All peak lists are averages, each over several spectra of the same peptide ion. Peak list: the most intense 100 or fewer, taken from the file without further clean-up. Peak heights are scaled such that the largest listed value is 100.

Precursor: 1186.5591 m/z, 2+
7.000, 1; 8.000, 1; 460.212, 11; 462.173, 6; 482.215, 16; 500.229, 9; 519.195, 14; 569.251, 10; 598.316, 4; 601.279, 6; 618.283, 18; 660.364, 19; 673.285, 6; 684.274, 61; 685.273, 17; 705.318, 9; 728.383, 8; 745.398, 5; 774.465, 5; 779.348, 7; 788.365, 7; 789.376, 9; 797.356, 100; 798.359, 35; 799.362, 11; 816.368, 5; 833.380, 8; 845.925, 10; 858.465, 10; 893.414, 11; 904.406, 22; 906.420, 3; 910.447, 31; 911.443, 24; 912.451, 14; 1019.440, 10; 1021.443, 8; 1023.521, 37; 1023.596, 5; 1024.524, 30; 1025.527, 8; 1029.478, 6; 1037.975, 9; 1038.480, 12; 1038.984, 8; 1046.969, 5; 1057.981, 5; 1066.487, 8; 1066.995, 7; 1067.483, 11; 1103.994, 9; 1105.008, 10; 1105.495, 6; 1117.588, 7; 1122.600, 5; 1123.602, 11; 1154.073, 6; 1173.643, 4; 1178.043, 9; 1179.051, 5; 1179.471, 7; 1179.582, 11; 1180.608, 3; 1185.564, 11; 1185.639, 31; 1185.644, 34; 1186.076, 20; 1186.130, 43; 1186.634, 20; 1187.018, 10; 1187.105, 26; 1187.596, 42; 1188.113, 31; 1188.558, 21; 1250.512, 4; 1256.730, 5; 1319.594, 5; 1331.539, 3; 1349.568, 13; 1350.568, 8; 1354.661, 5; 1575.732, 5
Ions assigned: 460.212 [b4], 482.215 [y5], 569.251 [y6], 618.283 [b6], 684.274 [y7], 685.273 [y7 13C], 705.318 [b7], 779.348 [y8-H2O], 797.356 [y8], 798.359 [y8 13C], 799.362 [y8 13C2], 816.368 [b8-NH3], 833.380 [b8], 904.406 [b9], 910.447 [y9], 911.443 [y9 13C], 912.451 [y9 13C2], 1019.440 [b10], 1023.521 [y10], 1024.524 [y10 13C], 1025.527 [y10 13C2], 1122.600 [y11], 1178.043 [prec-NH3++], 1179.471 [b11], 1250.512 [b12], 1331.539 [b13-H2O], 1349.568 [b13], 1350.568 [b13 13C], 1575.732 [b15]
Leading candidate: NMITGTSQADC(cam)AVLIIDSTTGGF, 0.99
Formula: C99H162N26O37S2 | Theoretical neutral mass: 2371.1036 Da | Share of listed intensity explained: 48% | Source protein: Elongation factor 1-alpha (EF1A, Q41803) | Protein positions: 101-123 | Taxon: Zea mays

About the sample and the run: Source organism: Zea mays. Method used for fragmentation: CID.